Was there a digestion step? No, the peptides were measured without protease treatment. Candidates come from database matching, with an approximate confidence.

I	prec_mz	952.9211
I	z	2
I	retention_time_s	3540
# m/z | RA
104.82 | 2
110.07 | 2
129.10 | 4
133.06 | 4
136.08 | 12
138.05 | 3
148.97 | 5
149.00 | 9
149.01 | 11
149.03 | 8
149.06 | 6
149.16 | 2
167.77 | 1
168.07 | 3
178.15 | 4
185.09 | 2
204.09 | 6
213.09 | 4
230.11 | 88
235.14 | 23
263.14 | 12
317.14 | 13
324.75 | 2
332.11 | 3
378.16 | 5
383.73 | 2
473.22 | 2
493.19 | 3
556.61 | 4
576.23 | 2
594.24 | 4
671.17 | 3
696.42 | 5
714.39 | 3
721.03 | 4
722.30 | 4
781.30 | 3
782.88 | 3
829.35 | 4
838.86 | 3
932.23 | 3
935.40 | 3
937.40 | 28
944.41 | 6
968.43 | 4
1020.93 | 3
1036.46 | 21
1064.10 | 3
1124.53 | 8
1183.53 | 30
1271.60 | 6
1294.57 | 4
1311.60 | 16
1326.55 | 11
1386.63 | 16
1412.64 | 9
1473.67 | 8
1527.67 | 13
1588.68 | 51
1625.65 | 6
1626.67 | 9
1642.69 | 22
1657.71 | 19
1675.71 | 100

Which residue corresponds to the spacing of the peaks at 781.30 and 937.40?
A difference of 156.10 is observed; it matches arginine (R), residue mass 156.10.

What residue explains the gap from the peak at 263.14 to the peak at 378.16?
gap=115.02; residue=aspartate (D); residue mass=115.03

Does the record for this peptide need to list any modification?
None.

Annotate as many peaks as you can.
b(14) at 1675.71, y(2) at 230.11, b(13) at 1588.68, y(10) at 1183.53, y(8) at 937.40, a(2) at 235.14, y(14) at 1642.69, y(9) at 1036.46, b(14)-H2O at 1657.71, y(11) at 1311.60, b(11) at 1386.63, y(3) at 317.14, y(13) at 1527.67, b(2) at 263.14, Y immonium at 136.08, y(14)-NH3 M+1 at 1626.67, y(12) at 1412.64, b(9) at 1124.53, b(12) at 1473.67, b(10) at 1271.60, y(14)-NH3 at 1625.65, b(3) at 378.16, b(14)-H2O(2+) at 829.35, b(8) at 968.43, y(2)-NH3 at 213.09, y(11)-NH3 at 1294.57, b(5) at 594.24, b(6) at 722.30, y(1) at 133.06, b(4) at 493.19, y(7) at 781.30, DDT internal at 332.11, SP internal at 185.09, b(5)-H2O at 576.23

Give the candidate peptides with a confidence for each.
YVDDTQFVRFDSDSPN
Probability: 0.99
Not ruled out: -

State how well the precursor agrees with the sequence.
Error in ppm: +2.7 (calculated m/z 952.9185).